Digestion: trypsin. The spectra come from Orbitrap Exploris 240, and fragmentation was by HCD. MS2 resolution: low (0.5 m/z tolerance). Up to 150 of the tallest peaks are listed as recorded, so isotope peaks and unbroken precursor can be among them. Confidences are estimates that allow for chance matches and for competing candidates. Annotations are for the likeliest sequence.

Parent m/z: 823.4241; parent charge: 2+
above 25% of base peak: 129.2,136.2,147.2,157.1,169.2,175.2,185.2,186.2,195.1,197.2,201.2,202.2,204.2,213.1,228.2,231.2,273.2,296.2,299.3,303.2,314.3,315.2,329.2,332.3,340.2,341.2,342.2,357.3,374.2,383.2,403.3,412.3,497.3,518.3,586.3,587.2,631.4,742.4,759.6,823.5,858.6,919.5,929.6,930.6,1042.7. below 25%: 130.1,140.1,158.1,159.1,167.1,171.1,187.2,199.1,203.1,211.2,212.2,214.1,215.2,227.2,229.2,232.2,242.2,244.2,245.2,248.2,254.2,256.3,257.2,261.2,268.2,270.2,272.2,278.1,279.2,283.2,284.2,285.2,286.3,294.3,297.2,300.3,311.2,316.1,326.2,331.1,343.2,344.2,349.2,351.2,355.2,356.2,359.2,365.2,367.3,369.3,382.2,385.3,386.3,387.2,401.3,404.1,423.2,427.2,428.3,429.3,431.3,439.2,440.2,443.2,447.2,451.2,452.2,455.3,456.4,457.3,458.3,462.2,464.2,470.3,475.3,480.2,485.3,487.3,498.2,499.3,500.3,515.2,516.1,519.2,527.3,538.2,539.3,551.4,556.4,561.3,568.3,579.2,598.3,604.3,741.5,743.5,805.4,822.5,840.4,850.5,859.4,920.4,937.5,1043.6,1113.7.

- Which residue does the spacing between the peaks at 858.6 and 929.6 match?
  Taking the difference yields 71.0, in agreement with alanine (A), residue mass 71.0.

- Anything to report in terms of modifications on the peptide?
  Nope.

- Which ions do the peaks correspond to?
  y_1 +K = 147.2, y_2 +G = 204.2, y_4 +AQ = 403.3, y_5 +D = 518.3, y_6 +L = 631.4, y_7 +Q = 759.6, y_8 +V = 858.6, y_9 +A = 929.6, y_10 +L = 1042.7, y_11 +A = 1113.7, b_2 +ET = 231.2, b_6 = 604.3, y_1-H2O = 129.2, y_4-H2O = 385.3, y_4-NH3 = 386.3, y_7-H2O = 741.5, b_2-H2O = 213.1, b_4-H2O = 401.3, b_6-H2O = 586.3, b_3-H2O or y_3-H2O = 314.3, y_3 or b_3 = 332.3, y_4+i = 404.1, y_5+i = 519.2, b_6-H2O+i = 587.2, y_8+i = 859.4, y_9+i = 930.6, y_10+i = 1043.6

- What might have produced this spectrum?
  ETTSNALAVQLDAQGK
Chance of being right: 0.99

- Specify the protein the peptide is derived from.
  Puff-specific protein Bx42 (LOC551225, A0A7M7TFT1), residues 82 to 97.

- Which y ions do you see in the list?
  y1, y2, y4, y5, y6, y7, y8, y9, y10 and y11.

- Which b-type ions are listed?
  b2 and b6.

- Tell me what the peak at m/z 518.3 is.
  The annotation at m/z 518.3 is y_5, which stands for the last 5 residues (DAQGK), charge 1+.